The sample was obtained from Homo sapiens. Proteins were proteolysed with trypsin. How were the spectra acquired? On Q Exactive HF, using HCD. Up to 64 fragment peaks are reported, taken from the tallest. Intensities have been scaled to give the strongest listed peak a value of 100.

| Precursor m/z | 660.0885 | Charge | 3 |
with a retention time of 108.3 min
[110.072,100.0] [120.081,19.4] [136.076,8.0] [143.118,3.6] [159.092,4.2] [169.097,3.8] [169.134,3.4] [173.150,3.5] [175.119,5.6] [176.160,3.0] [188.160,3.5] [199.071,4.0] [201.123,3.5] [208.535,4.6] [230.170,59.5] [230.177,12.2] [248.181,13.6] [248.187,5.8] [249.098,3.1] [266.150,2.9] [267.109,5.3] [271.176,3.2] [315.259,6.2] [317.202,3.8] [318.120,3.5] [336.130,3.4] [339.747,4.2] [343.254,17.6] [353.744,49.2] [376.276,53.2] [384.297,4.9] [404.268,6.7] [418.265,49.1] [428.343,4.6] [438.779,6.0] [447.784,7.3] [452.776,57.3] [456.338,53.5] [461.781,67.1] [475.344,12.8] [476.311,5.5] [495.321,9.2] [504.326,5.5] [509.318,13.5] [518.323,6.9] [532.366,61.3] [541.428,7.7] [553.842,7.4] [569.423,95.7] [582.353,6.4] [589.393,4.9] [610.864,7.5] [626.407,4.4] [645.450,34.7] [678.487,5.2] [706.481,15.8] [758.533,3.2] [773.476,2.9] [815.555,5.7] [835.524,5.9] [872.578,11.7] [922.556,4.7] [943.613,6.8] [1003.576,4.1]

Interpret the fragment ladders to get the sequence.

The precursor has m/z 660.0885 and charge 3+, which gives a neutral mass of 1977.244 Da.

Stepping through the y ions from the C-terminus, beginning from water plus a proton (19.018):
y1 376.276: +357.258 = K(+229.16)
y2 475.344: +99.068 = V
y3 532.366: +57.022 = G
y4 645.450: +113.084 = L/I
y5 758.533: +113.083 = L/I
y6 815.555: +57.022 = G
y7 872.578: +57.023 = G
y8 943.613: +71.035 = A
From the final y ion to the whole peptide (MH+): 1034.64 = residues left unassigned

b series, N-terminal end first, starting from the mass of a proton (1.007):
b1 343.254: +342.247 = L/I with the terminal +229.16
b2 456.338: +113.084 = L/I
b3 569.423: +113.085 = L/I
b4 706.481: +137.058 = H
b5 835.524: +129.043 = tentatively E
b6 922.556: +87.032 = S

Across the two ladders, b 922.556 to the complement of y 943.613: 113.09 = L/I

These steps get as far as [TMT6plex]-LLLH[gap 129.043]SLAGGLLGVK[TMT6plex], leaving the gaps open. Leu and Ile weigh the same, so both are written L.

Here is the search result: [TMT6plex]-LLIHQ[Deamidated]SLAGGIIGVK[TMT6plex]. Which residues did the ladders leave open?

Gap 129.043 -> Q[Deamidated] (129.043)
The whole peptide comes to 1977.239 Da, against 1977.244 measured.

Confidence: 0.99
Matched peaks:
imm(H): 110.072
internal SL: 201.123
cleaved tag: 230.170
internal HQ[Deamidated]: 267.109
a_1: 315.259
b_1: 343.254
b_4^2: 353.744
y_1: 376.276
b_5^2: 418.265
a_2: 428.343
b_6-H2O^2: 452.776
b_2: 456.338
b_6^2: 461.781
y_2: 475.344
b_7-H2O^2: 509.318
b_7^2: 518.323
y_3: 532.366
a_3: 541.428
b_8^2: 553.842
b_3: 569.423
b_9^2: 582.353
b_10^2: 610.864
y_4: 645.450
a_4: 678.487
b_4: 706.481
y_5: 758.533
y_6: 815.555
b_5: 835.524
y_7: 872.578
b_6: 922.556
y_8: 943.613